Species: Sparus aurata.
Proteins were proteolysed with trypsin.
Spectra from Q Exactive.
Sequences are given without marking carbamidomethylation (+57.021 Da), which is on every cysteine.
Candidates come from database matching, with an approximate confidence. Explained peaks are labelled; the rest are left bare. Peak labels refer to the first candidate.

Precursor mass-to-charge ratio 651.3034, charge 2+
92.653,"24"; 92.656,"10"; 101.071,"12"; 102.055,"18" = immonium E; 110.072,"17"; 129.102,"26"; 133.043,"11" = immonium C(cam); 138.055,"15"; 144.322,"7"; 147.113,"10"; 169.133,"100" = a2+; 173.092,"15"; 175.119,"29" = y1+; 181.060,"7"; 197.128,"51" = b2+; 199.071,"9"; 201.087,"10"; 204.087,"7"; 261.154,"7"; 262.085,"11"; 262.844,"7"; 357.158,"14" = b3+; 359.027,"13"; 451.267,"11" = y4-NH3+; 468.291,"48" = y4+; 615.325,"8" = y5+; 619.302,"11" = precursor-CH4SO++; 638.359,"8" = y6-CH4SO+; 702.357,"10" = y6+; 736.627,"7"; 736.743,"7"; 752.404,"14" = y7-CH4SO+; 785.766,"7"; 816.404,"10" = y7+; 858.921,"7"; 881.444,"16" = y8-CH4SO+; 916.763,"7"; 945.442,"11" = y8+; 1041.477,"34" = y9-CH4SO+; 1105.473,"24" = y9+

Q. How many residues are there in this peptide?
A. Residues: 11.

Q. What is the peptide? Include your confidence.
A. PVCENSM(ox)PPVR (secure, 99%)

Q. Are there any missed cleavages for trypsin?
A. None.